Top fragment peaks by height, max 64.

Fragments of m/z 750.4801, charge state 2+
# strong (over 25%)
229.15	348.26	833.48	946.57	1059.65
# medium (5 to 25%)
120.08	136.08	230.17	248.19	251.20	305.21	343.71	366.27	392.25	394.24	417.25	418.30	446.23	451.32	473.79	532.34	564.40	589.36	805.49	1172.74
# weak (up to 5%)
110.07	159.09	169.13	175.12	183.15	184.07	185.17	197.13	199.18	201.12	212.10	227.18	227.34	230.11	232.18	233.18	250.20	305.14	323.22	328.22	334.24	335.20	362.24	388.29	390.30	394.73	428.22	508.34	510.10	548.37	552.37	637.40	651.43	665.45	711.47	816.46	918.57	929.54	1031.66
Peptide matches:
1) (tmtpro)-INGPFLIIVPL, almost certain
PTMs: a TMTpro tag on the N-terminus
Precursor error: +0.6 ppm
Share of listed intensity explained: 48%
Bond coverage: 8 of 10
Neutral mass: 1498.946 Da
Cleavage: one end was not made by the enzyme
Stretches of unproven order: P4-F5, P10-L11
Assigned peaks: 229.15 (y2 +PL) | 328.22 (y3 +V) | 418.30 (b1 +(tmtpro)-I) | 532.34 (b2 +N) | 589.36 (b3 +G) | 833.48 (b5 +PF) | 946.57 (b6 +L) | 1059.65 (b7 +I) | 1172.74 (b8 +I) | 816.46 (b5-NH3) | 929.54 (b6-NH3) | 390.30 (a1) | 805.49 (a5) | 918.57 (a6) | 1031.66 (a7) | 169.13 (internal-VP-CO) | 197.13 (internal-VP) | 199.18 (internal-LI-CO) | 227.18 (internal-LI) | 120.08 (imm. F) | 305.21 (tag ion)

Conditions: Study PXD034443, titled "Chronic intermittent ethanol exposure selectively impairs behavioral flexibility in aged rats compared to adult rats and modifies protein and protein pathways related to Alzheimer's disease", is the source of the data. The specimen is from Rattus norvegicus. Conditions of this sample: material: hippocampus; time: young adult (8 weeks old at start); tmt mix: ethanol gavage and water gavage rats; fraction: 1. Digestion enzyme: trypsin. Acquisition instrument: Q Exactive HF.